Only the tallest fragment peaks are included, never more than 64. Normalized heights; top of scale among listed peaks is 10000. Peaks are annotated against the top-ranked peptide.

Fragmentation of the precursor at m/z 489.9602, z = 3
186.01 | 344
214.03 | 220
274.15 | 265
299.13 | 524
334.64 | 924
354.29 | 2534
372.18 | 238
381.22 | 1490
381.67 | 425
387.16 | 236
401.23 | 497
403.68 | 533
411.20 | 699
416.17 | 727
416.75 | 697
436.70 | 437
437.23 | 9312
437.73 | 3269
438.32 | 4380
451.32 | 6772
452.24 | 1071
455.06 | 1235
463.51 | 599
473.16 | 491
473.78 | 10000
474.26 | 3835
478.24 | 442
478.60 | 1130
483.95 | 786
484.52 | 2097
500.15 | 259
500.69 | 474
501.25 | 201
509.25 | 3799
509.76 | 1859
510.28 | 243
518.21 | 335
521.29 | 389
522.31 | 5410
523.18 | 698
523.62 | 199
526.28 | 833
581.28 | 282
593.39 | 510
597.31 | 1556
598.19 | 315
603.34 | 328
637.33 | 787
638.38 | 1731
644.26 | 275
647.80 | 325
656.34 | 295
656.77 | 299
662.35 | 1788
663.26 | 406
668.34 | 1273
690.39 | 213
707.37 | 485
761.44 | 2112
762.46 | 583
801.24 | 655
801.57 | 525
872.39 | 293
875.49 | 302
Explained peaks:
* 473.78 = b6++
* 451.32 = y1
* 522.31 = y2
* 509.25 = b7++
* 354.29 = y4++
* 761.44 = b4
* 662.35 = b3
* 381.22 = b4++
* 452.24 = y1 isotope
* 523.18 = y2 isotope
* 762.46 = b4 isotope
* 593.39 = y3
* 707.37 = y4
* 663.26 = b3 isotope
* 875.49 = b5
Candidate peptides:
#1 (+304.21)-EEVVNAAK(+304.21) [99%]
Modifications: a TMTpro tag on the N-terminus and a TMTpro tag on K8; Theoretical neutral mass: 1466.8590 Da; Precursor error: -0.1 ppm; Bonds covered: 5 of 7; Source protein: beta-N-acetylhexosaminidase (KY5_2925c, A0A291Q8Z3); Taxon: Streptomyces formicae; Precursor neutral mass: 1466.859 Da

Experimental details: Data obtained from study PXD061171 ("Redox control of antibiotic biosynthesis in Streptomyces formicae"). The sample derives from Streptomyces formicae. Sample conditions: material: whole-cell biomass; medium: SFM agar; time: 5 days growth. The protein sample was treated with trypsin for digestion. Fragmentation: CID; instrument: Orbitrap Eclipse. MS2 resolution: low (0.5 m/z tolerance).